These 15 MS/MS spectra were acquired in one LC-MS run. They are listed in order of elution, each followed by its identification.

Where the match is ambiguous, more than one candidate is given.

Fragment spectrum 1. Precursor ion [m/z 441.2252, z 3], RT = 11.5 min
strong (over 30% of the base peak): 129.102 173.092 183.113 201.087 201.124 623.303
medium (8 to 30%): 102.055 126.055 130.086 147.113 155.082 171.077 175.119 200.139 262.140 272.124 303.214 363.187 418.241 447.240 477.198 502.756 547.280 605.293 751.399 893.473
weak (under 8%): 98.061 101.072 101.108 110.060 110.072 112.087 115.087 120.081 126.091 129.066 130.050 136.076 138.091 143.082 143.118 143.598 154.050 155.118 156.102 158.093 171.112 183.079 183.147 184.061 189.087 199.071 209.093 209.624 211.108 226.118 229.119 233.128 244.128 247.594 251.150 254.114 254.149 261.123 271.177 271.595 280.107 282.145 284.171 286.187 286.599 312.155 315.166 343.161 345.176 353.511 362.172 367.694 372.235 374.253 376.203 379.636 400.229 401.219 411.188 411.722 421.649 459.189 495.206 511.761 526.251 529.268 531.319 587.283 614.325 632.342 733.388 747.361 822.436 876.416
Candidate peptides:
1. EVAEAAKPYTDK	0.99
Theoretical neutral mass: 1320.6561 Da
Bond coverage: 10 of 11
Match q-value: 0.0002
Precursor neutral mass: 1320.654 Da
Peak identities: 101.11 K immonium; 102.06 a1; 115.09 AA-CO internal; 129.10 y1-H2O; 130.09 y1-NH3; 136.08 Y immonium; 143.08 AA internal; 143.12 VA-CO internal; 147.11 y1; 171.11 VA internal; 173.09 y3-H2O²⁺; 200.14 AK internal; 201.09 AE internal; 201.12 a2; 211.11 b2-H2O; 229.12 b2; 233.13 PY-CO internal; 244.13 y2-H2O; 254.11 AEA-H2O internal; 261.12 PY internal; 262.14 y2; 271.18 AAK internal; 272.12 AEA internal; 282.15 b3-H2O; 312.16 y5²⁺; 343.16 AEAA internal; 345.18 y3-H2O; 362.17 PYT internal; 363.19 y3; 367.69 y6-NH3²⁺; 376.20 y6²⁺; 411.19 b4-H2O; 411.72 y7²⁺; 447.24 y8²⁺; 477.20 PYTD internal; 502.76 y9-H2O²⁺; 511.76 y9²⁺; 526.25 y4; 547.28 y10²⁺; 605.29 y5-H2O; 623.30 y5; 733.39 y6-H2O; 751.40 y6; 822.44 y7; 893.47 y8

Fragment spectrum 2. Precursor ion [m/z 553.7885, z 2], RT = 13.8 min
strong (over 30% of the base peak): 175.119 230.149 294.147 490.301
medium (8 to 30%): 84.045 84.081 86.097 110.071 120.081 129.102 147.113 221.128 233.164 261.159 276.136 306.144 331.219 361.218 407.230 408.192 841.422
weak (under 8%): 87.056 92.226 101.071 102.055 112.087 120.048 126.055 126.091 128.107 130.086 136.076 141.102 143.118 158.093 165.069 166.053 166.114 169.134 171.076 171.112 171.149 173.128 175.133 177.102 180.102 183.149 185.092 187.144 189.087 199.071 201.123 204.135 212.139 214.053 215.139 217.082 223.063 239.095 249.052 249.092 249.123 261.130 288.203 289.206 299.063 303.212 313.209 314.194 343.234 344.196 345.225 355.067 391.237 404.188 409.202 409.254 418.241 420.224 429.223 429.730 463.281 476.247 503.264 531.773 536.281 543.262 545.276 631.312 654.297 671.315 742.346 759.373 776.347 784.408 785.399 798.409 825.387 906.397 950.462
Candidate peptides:
1. TFGLQNDRR	0.99
Theoretical neutral mass: 1105.5629 Da
Bond coverage: 5 of 8
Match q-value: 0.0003
Precursor neutral mass: 1105.562 Da
Peak identities: 84.05 Q-NH3 immonium; 86.10 L/I immonium; 87.06 N immonium; 101.07 Q immonium; 112.09 R-NH3 immonium; 120.08 F immonium; 158.09 y1-NH3; 175.12 y1; 221.13 a2; 249.12 b2; 306.14 b3; 313.21 y2-H2O; 314.19 y2-NH3; 331.22 y2; 429.22 y3-NH3; 429.73 y7²⁺; 503.26 y8²⁺; 543.26 y4-NH3; 545.28 prec-NH3²⁺; 671.32 y5-NH3; 784.41 y6-NH3; 841.42 y7-NH3

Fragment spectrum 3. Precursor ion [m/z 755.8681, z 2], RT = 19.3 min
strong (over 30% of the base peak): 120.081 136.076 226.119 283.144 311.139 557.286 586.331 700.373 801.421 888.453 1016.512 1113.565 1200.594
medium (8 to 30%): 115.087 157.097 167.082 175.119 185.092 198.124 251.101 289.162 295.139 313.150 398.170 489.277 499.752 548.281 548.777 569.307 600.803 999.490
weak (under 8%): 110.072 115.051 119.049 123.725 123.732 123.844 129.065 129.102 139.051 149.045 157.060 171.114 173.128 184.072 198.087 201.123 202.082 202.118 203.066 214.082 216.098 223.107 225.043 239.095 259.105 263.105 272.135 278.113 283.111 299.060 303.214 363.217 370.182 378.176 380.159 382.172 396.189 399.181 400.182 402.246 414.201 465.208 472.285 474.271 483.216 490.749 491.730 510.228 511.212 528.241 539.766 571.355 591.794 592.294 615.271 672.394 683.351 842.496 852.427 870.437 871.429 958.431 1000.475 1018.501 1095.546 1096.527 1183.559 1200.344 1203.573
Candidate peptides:
1. FYSPQSTNPSINR	0.99
Theoretical neutral mass: 1509.7212 Da
Bond coverage: 11 of 12
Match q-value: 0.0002
Precursor neutral mass: 1509.722 Da
Peak identities: 120.08 F immonium; 136.08 Y immonium; 157.10 SP-CO internal; 167.08 SP-H2O internal; 173.13 SI-CO internal; 175.12 y1; 185.09 SP internal; 198.09 QS-H2O internal; 198.12 PQ-CO internal; 201.12 SI internal; 216.10 QS internal; 223.11 YS-CO internal; 226.12 PQ internal; 251.10 YS internal; 272.14 y2-NH3; 283.14 a2; 289.16 y2; 295.14 SPQ-H2O internal; 311.14 b2; 313.15 SPQ internal; 380.16 b3-H2O; 398.17 b3; 400.18 SPQS internal; 402.25 y3; 414.20 PQST internal; 489.28 y4; 499.75 y9-H2O²⁺; 528.24 PQSTN internal; 548.28 y10-H2O²⁺; 548.78 y10-NH3²⁺; 557.29 y10²⁺; 569.31 y5-NH3; 586.33 y5; 591.79 y11-H2O²⁺; 592.29 y11-NH3²⁺; 600.80 y11²⁺; 683.35 y6-NH3; 700.37 y6; 801.42 y7; 870.44 y8-H2O; 871.43 y8-NH3; 888.45 y8; 999.49 y9-NH3; 1016.51 y9; 1095.55 y10-H2O; 1113.57 y10; 1183.56 y11-NH3; 1200.59 y11

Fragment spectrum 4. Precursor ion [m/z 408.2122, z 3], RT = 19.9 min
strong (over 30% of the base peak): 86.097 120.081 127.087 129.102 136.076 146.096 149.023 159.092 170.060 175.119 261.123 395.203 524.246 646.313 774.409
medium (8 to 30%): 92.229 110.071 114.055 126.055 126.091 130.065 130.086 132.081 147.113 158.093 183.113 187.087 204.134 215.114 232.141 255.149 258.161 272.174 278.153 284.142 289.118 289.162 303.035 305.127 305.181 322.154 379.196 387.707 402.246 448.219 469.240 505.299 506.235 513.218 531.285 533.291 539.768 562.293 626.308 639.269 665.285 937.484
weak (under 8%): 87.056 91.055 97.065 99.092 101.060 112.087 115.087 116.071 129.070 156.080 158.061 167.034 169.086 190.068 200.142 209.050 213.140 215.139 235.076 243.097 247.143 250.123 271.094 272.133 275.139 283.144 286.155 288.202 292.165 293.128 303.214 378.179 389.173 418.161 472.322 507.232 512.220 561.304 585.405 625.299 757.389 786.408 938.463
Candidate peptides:
1. VWYKDELNR	0.98
Theoretical neutral mass: 1221.6142 Da
Bond coverage: 7 of 8
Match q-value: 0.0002
Precursor neutral mass: 1221.615 Da
Peak identities: 86.10 L/I immonium; 87.06 N immonium; 112.09 R-NH3 immonium; 136.08 Y immonium; 158.09 y1-NH3; 159.09 W immonium; 175.12 y1; 258.16 a2; 272.13 y2-NH3; 286.16 b2; 289.16 y2; 379.20 y6-NH3²⁺; 387.71 y6²⁺; 402.25 y3; 469.24 y7²⁺; 531.29 y4; 646.31 y5; 757.39 y6-NH3; 774.41 y6

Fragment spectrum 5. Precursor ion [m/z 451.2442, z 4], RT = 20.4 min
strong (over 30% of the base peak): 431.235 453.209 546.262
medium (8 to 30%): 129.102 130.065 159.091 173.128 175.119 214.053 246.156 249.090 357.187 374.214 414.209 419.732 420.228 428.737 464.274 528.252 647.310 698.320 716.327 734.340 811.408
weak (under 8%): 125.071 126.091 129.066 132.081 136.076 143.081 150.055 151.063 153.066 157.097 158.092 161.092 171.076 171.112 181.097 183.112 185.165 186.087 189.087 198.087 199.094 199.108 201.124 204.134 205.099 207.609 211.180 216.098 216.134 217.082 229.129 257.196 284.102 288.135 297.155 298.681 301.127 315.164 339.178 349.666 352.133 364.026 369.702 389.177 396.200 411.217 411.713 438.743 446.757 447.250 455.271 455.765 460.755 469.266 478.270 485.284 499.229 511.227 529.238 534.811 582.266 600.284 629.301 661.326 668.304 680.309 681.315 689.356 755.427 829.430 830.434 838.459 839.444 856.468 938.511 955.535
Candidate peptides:
1. KKPTWNTVLSTDGQAR	0.99
Theoretical neutral mass: 1800.9482 Da
Bond coverage: 10 of 15
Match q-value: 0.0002
Precursor neutral mass: 1800.948 Da
Peak identities: 129.10 b2²⁺; 158.09 y1-NH3; 159.09 W immonium; 161.09 ST-CO internal; 171.08 ST-H2O internal; 171.11 PT-CO internal; 173.13 TV-CO internal; 175.12 y1; 181.10 PT-H2O internal; 183.11 TV-H2O internal; 186.09 GQ internal; 189.09 ST internal; 198.09 NT-H2O internal; 199.11 PT internal; 201.12 TV internal; 207.61 y4-NH3²⁺; 216.10 NT internal; 217.08 TD internal; 229.13 y2-NH3; 246.16 y2; 257.20 b2; 288.14 TW internal; 297.16 NTV-H2O internal; 301.13 WN internal; 315.16 NTV internal; 357.19 y3-NH3; 369.70 b6-NH3²⁺; 374.21 y3; 414.21 y4-NH3; 419.73 b7-H2O²⁺; 420.23 b7-NH3²⁺; 428.74 b7²⁺; 431.24 y4; 469.27 b8-H2O²⁺; 478.27 b8²⁺; 499.23 PTWN internal; 528.25 y5-H2O; 529.24 y5-NH3; 534.81 b9²⁺; 546.26 y5; 629.30 y6-H2O; 647.31 y6; 716.33 y7-H2O; 734.34 y7; 838.46 b7-H2O; 839.44 b7-NH3; 856.47 b7; 938.51 b8-NH3; 955.54 b8

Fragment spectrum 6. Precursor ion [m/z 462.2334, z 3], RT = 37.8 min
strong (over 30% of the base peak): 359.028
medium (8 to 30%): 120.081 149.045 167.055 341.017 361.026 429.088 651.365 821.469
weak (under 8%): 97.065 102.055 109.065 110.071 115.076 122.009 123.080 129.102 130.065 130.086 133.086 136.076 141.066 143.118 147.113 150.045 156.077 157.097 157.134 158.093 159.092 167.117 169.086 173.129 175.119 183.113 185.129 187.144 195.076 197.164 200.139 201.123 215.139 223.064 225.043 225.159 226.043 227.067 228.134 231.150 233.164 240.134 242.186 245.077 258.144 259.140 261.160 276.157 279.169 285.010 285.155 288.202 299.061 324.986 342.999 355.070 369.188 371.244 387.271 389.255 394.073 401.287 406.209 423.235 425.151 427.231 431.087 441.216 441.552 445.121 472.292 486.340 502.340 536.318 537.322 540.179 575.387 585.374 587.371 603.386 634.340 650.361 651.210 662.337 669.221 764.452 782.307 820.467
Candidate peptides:
1. KLFLTLEDC[+45.9877]EK	0.90
Precursor neutral mass: 1383.678 Da
Peak identities: 102.06 E immonium; 120.08 F immonium; 129.10 y1-H2O; 130.09 y1-NH3; 147.11 y1; 225.16 b2-NH3; 242.19 b2; 258.14 y2-H2O; 276.16 y2; 371.24 b3-H2O; 389.26 b3; 425.15 y3; 502.34 b4; 540.18 y4; 575.39 a5; 585.37 b5-H2O; 603.39 b5; 651.21 y5-H2O; 669.22 y5; 782.31 y6

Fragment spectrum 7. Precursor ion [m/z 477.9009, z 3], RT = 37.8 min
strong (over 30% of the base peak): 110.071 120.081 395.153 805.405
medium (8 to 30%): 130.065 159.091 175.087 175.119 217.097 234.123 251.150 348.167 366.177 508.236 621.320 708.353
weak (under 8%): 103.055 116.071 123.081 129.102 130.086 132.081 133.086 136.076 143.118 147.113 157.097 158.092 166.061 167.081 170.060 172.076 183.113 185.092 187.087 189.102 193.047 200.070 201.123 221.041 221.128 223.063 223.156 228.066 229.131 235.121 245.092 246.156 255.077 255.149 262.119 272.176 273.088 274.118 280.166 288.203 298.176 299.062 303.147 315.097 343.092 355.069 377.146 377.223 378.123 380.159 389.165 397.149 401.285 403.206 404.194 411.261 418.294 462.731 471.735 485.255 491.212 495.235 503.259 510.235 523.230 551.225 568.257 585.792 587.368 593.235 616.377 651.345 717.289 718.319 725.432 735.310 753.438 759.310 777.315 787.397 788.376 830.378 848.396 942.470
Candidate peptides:
1. NFDLHPSLIC[+45.9877]AR	0.90
Precursor neutral mass: 1430.681 Da
Peak identities: 110.07 H immonium; 120.08 F immonium; 157.10 PS-CO internal; 158.09 y1-NH3; 167.08 PS-H2O internal; 175.12 y1; 183.11 SL-H2O internal; 185.09 PS internal; 193.05 C[+45.9877]A-CO internal; 201.12 SL internal; 221.04 C[+45.9877]A internal; 223.16 LH-CO internal; 229.13 y2-NH3; 234.12 a2; 235.12 HP internal; 245.09 b2-NH3; 246.16 y2; 251.15 LH internal; 262.12 b2; 280.17 PSL-H2O internal; 298.18 PSL internal; 366.18 DLH internal; 377.15 b3; 378.12 y3-NH3; 395.15 y3; 403.21 y7²⁺; 411.26 PSLI internal; 462.73 b8²⁺; 471.74 y8²⁺; 491.21 y4-NH3; 508.24 y4; 585.79 y10²⁺; 621.32 y5; 708.35 y6; 787.40 y7-H2O; 788.38 y7-NH3; 805.41 y7; 942.47 y8

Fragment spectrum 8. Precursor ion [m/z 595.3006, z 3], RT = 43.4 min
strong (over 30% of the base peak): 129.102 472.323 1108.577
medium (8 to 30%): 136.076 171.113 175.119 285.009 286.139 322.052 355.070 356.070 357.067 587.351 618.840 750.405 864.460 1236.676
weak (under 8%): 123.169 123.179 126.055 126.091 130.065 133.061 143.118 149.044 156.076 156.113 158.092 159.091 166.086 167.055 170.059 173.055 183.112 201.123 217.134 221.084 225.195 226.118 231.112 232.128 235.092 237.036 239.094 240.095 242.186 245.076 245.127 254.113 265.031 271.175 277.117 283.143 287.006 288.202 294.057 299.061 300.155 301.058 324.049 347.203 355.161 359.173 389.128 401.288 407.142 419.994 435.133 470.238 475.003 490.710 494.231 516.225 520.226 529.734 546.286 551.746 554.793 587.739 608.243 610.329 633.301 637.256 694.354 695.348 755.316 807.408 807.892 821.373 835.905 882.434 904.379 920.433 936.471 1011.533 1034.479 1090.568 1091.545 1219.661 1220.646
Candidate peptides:
1. LGDC[+45.9877]IKPFNYDALIR	0.90
Precursor neutral mass: 1782.880 Da
Peak identities: 136.08 Y immonium; 143.12 a2; 158.09 y1-NH3; 171.11 b2; 173.06 GD internal; 175.12 y1; 217.13 PF-CO internal; 237.04 DC[+45.9877]-CO internal; 242.19 IK internal; 245.13 PF internal; 265.03 DC[+45.9877] internal; 271.18 y2-NH3; 286.14 b3; 288.20 y2; 300.16 DAL internal; 322.05 GDC[+45.9877] internal; 359.17 PFN internal; 401.29 y3; 407.14 a4; 435.13 b4; 472.32 y4; 546.29 y9-NH3²⁺; 554.79 y9²⁺; 587.35 y5; 610.33 y10-NH3²⁺; 618.84 y10²⁺; 750.41 y6; 835.91 y14²⁺; 864.46 y7; 920.43 b8; 1011.53 y8; 1034.48 b9; 1090.57 y9-H2O; 1091.55 y9-NH3; 1108.58 y9; 1236.68 y10

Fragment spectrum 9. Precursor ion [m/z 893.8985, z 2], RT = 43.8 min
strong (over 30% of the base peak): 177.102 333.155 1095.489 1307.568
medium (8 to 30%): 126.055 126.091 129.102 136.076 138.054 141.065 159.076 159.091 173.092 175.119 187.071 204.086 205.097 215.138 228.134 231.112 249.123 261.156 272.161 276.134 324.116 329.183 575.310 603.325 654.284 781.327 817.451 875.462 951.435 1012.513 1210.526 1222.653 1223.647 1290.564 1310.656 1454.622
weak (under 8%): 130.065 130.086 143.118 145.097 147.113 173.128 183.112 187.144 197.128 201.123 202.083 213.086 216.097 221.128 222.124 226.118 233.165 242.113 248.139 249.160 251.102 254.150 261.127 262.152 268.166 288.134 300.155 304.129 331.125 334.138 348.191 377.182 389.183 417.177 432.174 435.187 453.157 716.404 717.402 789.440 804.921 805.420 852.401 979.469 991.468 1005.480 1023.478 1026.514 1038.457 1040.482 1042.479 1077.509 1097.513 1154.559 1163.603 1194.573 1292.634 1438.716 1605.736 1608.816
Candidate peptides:
1. GFQFPDGSGITNIEC[+45.9877]R	0.90
Precursor neutral mass: 1785.782 Da
Peak identities: 175.12 y1; 177.10 a2; 202.08 GSG internal; 205.10 b2; 254.15 GIT-H2O internal; 272.16 GIT internal; 324.12 y2; 329.18 ITN internal; 333.16 b3; 417.18 FPDG internal; 453.16 y3; 654.28 y12²⁺; 781.33 y6; 951.44 y8; 1038.46 y9; 1095.49 y10; 1210.53 y11; 1307.57 y12; 1454.62 y13

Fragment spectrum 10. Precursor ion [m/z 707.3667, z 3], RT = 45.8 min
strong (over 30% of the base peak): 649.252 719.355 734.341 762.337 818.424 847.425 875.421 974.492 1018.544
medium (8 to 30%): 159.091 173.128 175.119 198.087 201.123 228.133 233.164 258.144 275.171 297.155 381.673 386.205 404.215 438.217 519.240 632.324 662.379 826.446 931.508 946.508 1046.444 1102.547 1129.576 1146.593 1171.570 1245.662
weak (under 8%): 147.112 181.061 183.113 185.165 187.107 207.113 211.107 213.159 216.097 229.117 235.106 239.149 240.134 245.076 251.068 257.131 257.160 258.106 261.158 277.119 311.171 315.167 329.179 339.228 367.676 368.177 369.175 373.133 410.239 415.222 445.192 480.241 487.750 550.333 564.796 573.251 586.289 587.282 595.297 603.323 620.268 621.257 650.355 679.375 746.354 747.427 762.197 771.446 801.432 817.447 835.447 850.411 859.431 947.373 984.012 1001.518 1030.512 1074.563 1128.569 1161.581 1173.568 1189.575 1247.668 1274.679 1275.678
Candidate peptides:
1. RQC[+45.9877]TNLIVQSIVSIDEQK	0.90
Precursor neutral mass: 2119.078 Da
Peak identities: 147.11 y1; 173.13 SI-CO internal; 183.11 SI-H2O internal; 185.17 IV-CO internal; 187.11 VS internal; 198.09 TN-H2O internal; 201.12 SI internal; 213.16 IV internal; 216.10 TN internal; 228.13 NL internal; 229.12 ID internal; 245.08 DE internal; 257.16 y2-H2O; 258.11 EQ internal; 258.14 y2-NH3; 275.17 y2; 297.16 VQS-H2O internal; 311.17 TNL-H2O internal; 315.17 VQS internal; 329.18 TNL internal; 373.13 DEQ internal; 381.67 b6²⁺; 386.21 y3-H2O; 404.22 y3; 438.22 b7²⁺; 445.19 SIDE internal; 487.75 b8²⁺; 519.24 y4; 564.80 y10-H2O²⁺; 586.29 b10-H2O²⁺; 595.30 b10²⁺; 621.26 a5; 632.32 y5; 649.25 b5; 719.36 y6; 734.34 a6; 762.34 b6; 801.43 b14²⁺; 818.42 y7; 835.45 y15-NH3²⁺; 847.43 a7; 875.42 b7; 931.51 y8; 974.49 b8; 1001.52 y9-NH3; 1018.54 y9; 1102.55 b9; 1129.58 y10-NH3; 1146.59 y10; 1161.58 a10; 1171.57 b10-H2O; 1189.58 b10; 1245.66 y11

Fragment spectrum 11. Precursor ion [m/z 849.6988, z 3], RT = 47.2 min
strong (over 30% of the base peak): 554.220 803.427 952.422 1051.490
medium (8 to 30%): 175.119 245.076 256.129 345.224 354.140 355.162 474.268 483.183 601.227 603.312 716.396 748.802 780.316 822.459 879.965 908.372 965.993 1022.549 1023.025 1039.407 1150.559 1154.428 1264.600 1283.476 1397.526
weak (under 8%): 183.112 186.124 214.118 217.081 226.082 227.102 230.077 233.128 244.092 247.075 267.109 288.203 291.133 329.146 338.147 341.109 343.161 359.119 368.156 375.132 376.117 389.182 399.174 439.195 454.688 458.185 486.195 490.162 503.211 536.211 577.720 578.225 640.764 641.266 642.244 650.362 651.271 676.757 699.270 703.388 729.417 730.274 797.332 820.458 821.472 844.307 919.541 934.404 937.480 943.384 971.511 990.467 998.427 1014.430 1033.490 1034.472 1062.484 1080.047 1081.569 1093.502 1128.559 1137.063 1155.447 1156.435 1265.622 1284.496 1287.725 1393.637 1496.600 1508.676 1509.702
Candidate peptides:
1. DTHEAPEQMDENVVC[+45.9877]SLEEGLR	0.90
Precursor neutral mass: 2546.075 Da
Peak identities: 175.12 y1; 186.12 NV-CO internal; 214.12 NV internal; 217.08 b2; 226.08 EN-H2O internal; 227.10 PE internal; 244.09 EN internal; 245.08 DE internal; 247.08 MD internal; 267.11 HE internal; 288.20 y2; 338.15 HEA internal; 341.11 DEN-H2O internal; 343.16 ENV internal; 345.22 y3; 354.14 b3; 355.16 PEQ internal; 359.12 DEN internal; 368.16 THE internal; 375.13 QMD internal; 376.12 MDE internal; 439.20 THEA internal; 454.69 b8²⁺; 458.19 DENV internal; 474.27 y4; 483.18 b4; 490.16 MDEN internal; 536.21 b5-H2O; 554.22 b5; 577.72 b10²⁺; 578.23 b10²⁺ iso1; 601.23 PEQMD internal; 603.31 y5; 642.24 b11²⁺; 651.27 b6; 699.27 b12²⁺; 716.40 y6; 730.27 PEQMDE internal; 748.80 b13²⁺; 780.32 b7; 803.43 y7; 908.37 b8; 934.40 y8-H2O; 952.42 y8; 1033.49 y9-H2O; 1034.47 y9-NH3; 1039.41 b9; 1051.49 y9; 1150.56 y10; 1154.43 b10; 1264.60 y11; 1283.48 b11; 1393.64 y12; 1397.53 b12; 1496.60 b13; 1508.68 y13

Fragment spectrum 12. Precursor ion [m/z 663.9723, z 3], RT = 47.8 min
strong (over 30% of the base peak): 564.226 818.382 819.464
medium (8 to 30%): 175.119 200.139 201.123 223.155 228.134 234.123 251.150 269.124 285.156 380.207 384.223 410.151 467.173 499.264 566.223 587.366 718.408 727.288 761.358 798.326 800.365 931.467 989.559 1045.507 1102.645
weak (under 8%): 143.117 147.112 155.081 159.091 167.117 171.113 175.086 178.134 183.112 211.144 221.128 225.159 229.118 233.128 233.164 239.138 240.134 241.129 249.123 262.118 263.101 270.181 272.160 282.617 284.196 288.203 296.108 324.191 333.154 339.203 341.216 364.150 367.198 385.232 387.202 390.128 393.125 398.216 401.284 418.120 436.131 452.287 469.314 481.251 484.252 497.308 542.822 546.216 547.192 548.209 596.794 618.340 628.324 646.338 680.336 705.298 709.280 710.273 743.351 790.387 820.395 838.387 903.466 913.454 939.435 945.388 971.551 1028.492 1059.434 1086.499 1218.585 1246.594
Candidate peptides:
1. HIFTFDGLNFAYPGNC[+45.9877]K	0.90
Precursor neutral mass: 1988.895 Da
Peak identities: 143.12 GL-CO internal; 147.11 y1; 155.08 PG internal; 171.11 GL internal; 200.14 LN-CO internal; 221.13 FT-CO internal; 223.16 a2; 228.13 LN internal; 234.12 NF-CO internal; 241.13 b4-H2O²⁺; 249.12 FT internal; 251.15 b2; 262.12 NF internal; 263.10 FD internal; 269.12 PGN internal; 282.62 y5²⁺; 285.16 GLN internal; 296.11 y2; 333.15 NFA internal; 364.15 y6²⁺; 380.21 b3-H2O; 393.13 y3-NH3; 398.22 b3; 410.15 y3; 418.12 PGNC[+45.9877] internal; 467.17 y4; 481.25 b4-H2O; 499.26 b4; 547.19 y5-NH3; 564.23 y5; 596.79 b10²⁺; 618.34 a5; 628.32 b5-H2O; 646.34 b5; 727.29 y6; 743.35 b6-H2O; 761.36 b6; 790.39 a7; 798.33 y7; 800.37 b7-H2O; 818.38 b7; 903.47 a8; 913.45 b8-H2O; 931.47 b8; 945.39 y8; 1028.49 b9-NH3; 1045.51 b9; 1059.43 y9; 1246.59 b11-NH3

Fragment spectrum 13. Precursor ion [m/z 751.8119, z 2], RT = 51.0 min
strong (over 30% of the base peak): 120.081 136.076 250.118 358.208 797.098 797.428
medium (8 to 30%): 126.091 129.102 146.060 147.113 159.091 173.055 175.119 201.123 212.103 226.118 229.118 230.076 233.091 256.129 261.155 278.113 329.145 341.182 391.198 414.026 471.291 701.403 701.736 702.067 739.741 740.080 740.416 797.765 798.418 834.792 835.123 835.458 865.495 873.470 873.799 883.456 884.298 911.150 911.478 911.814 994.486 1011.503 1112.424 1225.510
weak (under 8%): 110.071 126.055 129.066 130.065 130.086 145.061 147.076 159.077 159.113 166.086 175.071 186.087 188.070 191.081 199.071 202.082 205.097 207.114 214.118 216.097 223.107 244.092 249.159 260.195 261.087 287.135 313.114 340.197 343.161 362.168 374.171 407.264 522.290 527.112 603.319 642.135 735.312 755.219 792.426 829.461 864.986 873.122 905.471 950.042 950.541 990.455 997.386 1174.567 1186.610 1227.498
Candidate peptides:
1. NYLDLC[+45.9877]C[+45.9877]DLPNK	0.90
Precursor neutral mass: 1501.609 Da
Peak identities: 129.10 y1-H2O; 130.09 y1-NH3; 136.08 Y immonium; 147.11 y1; 250.12 a2; 261.09 b2-NH3; 261.16 y2; 278.11 b2; 340.20 y3-H2O; 341.18 y3-NH3; 358.21 y3; 374.17 b3-NH3; 391.20 b3; 414.03 C[+45.9877]C[+45.9877]D internal; 471.29 y4; 527.11 DLC[+45.9877]C[+45.9877] internal; 735.31 y6; 997.39 y8; 1112.42 y9; 1225.51 y10

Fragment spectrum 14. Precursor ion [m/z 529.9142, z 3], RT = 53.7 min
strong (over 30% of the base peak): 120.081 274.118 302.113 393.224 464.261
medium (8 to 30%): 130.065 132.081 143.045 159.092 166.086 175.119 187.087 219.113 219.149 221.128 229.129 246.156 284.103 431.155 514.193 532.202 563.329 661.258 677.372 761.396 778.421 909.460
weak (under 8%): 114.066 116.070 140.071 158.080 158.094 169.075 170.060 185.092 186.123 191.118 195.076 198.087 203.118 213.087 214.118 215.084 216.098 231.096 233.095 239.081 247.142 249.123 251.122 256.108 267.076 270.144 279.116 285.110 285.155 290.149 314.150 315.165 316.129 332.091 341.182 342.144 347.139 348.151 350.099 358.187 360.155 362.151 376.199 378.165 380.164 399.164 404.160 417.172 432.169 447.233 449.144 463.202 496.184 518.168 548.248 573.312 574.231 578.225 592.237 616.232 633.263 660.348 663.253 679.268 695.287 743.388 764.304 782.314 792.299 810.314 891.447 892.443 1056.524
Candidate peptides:
1. DWETFMTNVAFAR	0.99
Theoretical neutral mass: 1586.7188 Da
Bond coverage: 11 of 12
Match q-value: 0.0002
Precursor neutral mass: 1586.721 Da
Peak identities: 120.08 F immonium; 158.09 y1-NH3; 159.09 W immonium; 175.12 y1; 186.12 NV-CO internal; 191.12 AF-CO internal; 198.09 TN-H2O internal; 213.09 ET-H2O internal; 214.12 NV internal; 215.08 MT-H2O internal; 216.10 TN internal; 219.11 AF internal; 221.13 TF-CO internal; 229.13 y2-NH3; 231.10 ET internal; 233.10 MT internal; 246.16 y2; 249.12 TF internal; 251.12 FM-CO internal; 274.12 a2; 279.12 FM internal; 284.10 b2-H2O; 285.16 NVA internal; 290.15 AFA internal; 302.11 b2; 315.17 TNV internal; 316.13 WE internal; 347.14 MTN internal; 360.16 ETF-H2O internal; 362.15 TFM-H2O internal; 376.20 y3-NH3; 378.17 ETF internal; 380.16 TFM internal; 393.22 y3; 431.16 b3; 447.23 y4-NH3; 464.26 y4; 514.19 b4-H2O; 532.20 b4; 563.33 y5; 660.35 y6-NH3; 661.26 b5-H2O; 677.37 y6; 679.27 b5; 761.40 y7-NH3; 778.42 y7; 782.31 a6; 792.30 b6-H2O; 810.31 b6; 891.45 y8-H2O; 909.46 y8; 1056.52 y9

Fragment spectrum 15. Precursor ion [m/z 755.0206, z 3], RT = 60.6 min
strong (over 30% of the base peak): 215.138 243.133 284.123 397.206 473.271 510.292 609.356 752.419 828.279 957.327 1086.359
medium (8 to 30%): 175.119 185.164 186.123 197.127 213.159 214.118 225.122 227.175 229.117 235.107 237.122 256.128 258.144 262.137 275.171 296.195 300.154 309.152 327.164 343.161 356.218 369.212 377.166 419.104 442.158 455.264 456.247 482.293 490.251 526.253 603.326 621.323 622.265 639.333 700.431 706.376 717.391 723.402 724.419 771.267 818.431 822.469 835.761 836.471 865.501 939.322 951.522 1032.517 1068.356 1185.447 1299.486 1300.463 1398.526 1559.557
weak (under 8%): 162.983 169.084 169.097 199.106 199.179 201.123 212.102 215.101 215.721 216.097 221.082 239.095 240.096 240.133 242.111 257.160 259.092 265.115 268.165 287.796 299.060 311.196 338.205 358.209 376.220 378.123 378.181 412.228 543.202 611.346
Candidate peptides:
1. ELLPGEIIVNVEEGC[+45.9877]C[+45.9877]PTQK	0.90
Precursor neutral mass: 2262.040 Da
Peak identities: 185.16 IV-CO internal; 186.12 VN-CO internal; 199.11 PT internal; 199.18 LL-CO internal; 201.12 VE-CO internal; 213.16 IV internal; 214.12 VN internal; 215.14 a2; 225.12 b2-H2O; 227.18 LL internal; 229.12 VE internal; 243.13 b2; 257.16 y2-H2O; 258.14 y2-NH3; 259.09 EE internal; 268.17 LPG internal; 275.17 y2; 284.12 PGE internal; 300.15 GEI internal; 309.15 PTQ-H2O internal; 327.16 PTQ internal; 338.21 b3-H2O; 343.16 NVE internal; 356.22 b3; 358.21 y3-H2O; 376.22 y3; 397.21 LPGE internal; 455.26 y4-H2O; 456.25 y4-NH3; 473.27 y4; 482.29 a5; 510.29 b5; 609.36 PGEIIV internal; 621.32 b6-H2O; 622.27 y5; 639.33 b6; 724.42 a7; 752.42 b7; 771.27 y6; 828.28 y7; 865.50 b8; 939.32 y8-H2O; 957.33 y8; 1068.36 y9-H2O; 1086.36 y9; 1185.45 y10; 1299.49 y11; 1398.53 y12

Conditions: The specimen is from Drosophila melanogaster. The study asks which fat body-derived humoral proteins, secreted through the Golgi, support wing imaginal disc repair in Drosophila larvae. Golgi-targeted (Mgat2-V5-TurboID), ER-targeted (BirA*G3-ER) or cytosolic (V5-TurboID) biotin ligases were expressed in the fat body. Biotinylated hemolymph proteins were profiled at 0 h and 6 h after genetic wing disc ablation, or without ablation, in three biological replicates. Sample conditions: material: larval hemolymph; genotype: fat body Mgat2-V5-TurboID (Golgi-targeted); treatment: wing disc ablation. The digest was prepared with trypsin. Mass spectrometer: Q Exactive. Fragmentation method: HCD.